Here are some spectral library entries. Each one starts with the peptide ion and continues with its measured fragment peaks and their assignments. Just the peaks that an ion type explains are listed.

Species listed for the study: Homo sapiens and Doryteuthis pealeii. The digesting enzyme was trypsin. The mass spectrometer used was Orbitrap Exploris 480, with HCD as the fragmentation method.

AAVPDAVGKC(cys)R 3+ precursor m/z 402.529
143.0813   39 <b2>
158.0919   7 <y1-NH3>
175.1187   100 <y1>
242.1495   6 <b3>
284.1238   33 <int PDA>
341.1622   6 <y5(2+)>
376.6803   10 <y6(2+)>
383.1916   11 <int AVPD>
397.1322   7 <y2>
434.1927   15 <y7(2+)>
473.7167   6 <y8-H2O(2+)>
482.7198   64 <y8(2+)>
582.2480   59 <y4>
681.3168   29 <y5>
752.3538   39 <y6>
867.3782   50 <y7>
964.4307   9 <y8>
P(correct): 90%

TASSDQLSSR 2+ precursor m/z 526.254
112.0866   2 <R-NH3 immonium>
131.0811   2 <int AS-CO>
145.0968   100 <a2>
147.0761   5 <int SS-CO>
157.0603   4 <int SS-H2O>
158.0922   2 <y1-NH3>
159.0758   4 <int AS>
173.0916   51 <b2>
175.0708   4 <int SS>
175.1184   10 <y1>
203.0656   2 <int SD>
242.1131   3 <b3-H2O>
244.0918   5 <int DQ>
245.1239   1 <y2-NH3>
260.1234   4 <b3>
262.1503   5 <y2>
272.0872   4 <int SSD-H2O>
286.6620   1 <y5-H2O(2+)>
290.0979   2 <int SSD>
331.1237   2 <int SDQ>
332.1550   2 <y3-NH3>
344.6658   1 <y6-NH3(2+)>
349.1821   18 <y3>
387.6898   1 <y7-H2O(2+)>
418.1565   3 <int SSDQ>
445.2400   2 <y4-NH3>
462.2659   18 <y4>
466.7258   1 <y9-H2O(2+)>
517.2459   3 <prec-H2O(2+)>
572.3129   3 <y5-H2O>
573.2973   7 <y5-NH3>
590.3242   27 <y5>
688.3249   2 <y6-NH3>
705.3508   21 <y6>
774.3696   2 <y7-H2O>
792.3820   28 <y7>
861.4041   6 <y8-H2O>
862.3962   3 <y8-NH3>
879.4138   90 <y8>
932.4395   2 <y9-H2O>
950.4529   6 <y9>
P(correct): 99%